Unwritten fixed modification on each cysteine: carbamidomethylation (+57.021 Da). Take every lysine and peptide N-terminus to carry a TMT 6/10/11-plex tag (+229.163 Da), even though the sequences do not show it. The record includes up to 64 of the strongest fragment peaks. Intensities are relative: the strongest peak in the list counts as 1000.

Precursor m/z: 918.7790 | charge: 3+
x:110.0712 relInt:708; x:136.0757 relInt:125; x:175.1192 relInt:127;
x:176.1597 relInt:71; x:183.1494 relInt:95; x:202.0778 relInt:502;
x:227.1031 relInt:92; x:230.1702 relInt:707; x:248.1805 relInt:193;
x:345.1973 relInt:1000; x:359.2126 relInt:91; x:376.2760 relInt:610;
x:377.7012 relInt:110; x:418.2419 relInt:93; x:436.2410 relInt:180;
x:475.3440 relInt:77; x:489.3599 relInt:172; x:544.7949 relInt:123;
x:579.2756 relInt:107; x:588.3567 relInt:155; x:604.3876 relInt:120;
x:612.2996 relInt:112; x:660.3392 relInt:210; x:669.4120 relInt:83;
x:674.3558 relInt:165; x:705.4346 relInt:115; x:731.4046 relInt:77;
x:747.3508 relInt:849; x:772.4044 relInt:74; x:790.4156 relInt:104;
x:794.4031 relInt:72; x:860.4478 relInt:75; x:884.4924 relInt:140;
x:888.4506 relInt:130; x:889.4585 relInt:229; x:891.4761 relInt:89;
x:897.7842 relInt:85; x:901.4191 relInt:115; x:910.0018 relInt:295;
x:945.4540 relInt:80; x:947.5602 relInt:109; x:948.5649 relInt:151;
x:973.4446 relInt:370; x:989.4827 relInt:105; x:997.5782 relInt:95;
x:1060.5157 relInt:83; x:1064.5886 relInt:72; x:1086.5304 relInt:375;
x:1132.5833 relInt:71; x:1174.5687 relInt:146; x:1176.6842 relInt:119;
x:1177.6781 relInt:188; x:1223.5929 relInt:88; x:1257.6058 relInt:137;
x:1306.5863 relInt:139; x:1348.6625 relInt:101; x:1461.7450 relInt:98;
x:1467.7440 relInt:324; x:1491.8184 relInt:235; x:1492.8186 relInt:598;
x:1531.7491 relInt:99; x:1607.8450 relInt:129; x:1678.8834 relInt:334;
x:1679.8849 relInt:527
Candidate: ESWDPELHPLM(+15.99)NAEEIAETAAR - 99%
Modified residues: oxidation on M11
Monoisotopic mass: 2753.3169 Da
From protein: 7-carboxy-7-deazaguanine synthase (queE, A0A411DP23)
Precursor neutral mass: 2753.315 Da
Residues the ladder does not order: S2-D4, P5-E6, P9-M11, I16-E18, T19-A21
Peak annotations: 110.0712: H immonium; 175.1192: y1; 230.1702: intact tag; 359.2126: b1; 418.2419: y4; 579.2756: y11-NH3++; 612.2996: b8++; 731.4046: y7; 747.3508: b4; 860.4478: y8; 945.4540: a6; 973.4446: b6; 989.4827: y9; 1060.5157: y10; 1086.5304: b7; 1174.5687: y11; 1223.5929: b8; 1257.6058: y12-CH4SO; 1467.7440: y14-CH4SO; 1531.7491: y14

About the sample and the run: Biological source: Chryseobacterium sp. P567. enzyme=trypsin. The fragmentation method was HCD, and the measurements were made on Orbitrap Exploris 480.